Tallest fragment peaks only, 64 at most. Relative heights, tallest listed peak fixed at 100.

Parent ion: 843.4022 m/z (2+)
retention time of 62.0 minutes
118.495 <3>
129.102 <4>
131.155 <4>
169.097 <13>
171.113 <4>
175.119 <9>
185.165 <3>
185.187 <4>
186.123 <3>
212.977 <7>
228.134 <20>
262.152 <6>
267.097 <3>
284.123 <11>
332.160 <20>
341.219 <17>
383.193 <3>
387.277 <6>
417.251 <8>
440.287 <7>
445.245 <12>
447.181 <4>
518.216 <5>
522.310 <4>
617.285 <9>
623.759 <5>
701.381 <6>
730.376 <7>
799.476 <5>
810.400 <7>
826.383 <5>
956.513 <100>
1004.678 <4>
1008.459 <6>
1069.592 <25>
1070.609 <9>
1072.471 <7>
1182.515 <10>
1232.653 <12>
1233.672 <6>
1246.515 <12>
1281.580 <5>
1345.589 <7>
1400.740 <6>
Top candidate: GAVLVC(pam)DM(ox)SSNFLSR - near certain
Mods: propionamide on C6 and oxidation on M8; Monoisotopic mass: 1684.7913 Da; Precursor error: -0.8 ppm; Bond coverage: 8 of 14; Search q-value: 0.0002; Protein: Phosphoserine aminotransferase (PSAT1, A0A3S5ZPF7); Protein positions: 238-252; Organism: Bos taurus; Observed mass: 1684.790 Da; Residues whose order the peaks leave open: G1-V3, D7-M8, S9-N11, F12-L13
Peak identities: 175.119 is y1; 228.134 is b3; 262.152 is y2; 341.219 is b4; 440.287 is b5; 522.310 is y4; 623.759 is y10(2+); 810.400 is y7; 1072.471 is y9; 1182.515 is y10-CH4SO; 1246.515 is y10; 1345.589 is y11

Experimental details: The sample is from Bos taurus. Sample conditions: strain: German Holstein; material: kidney cortex and medulla; medium: total mixed ration, 15% crude protein. Digestion protease: trypsin. The data come from Q Exactive HF.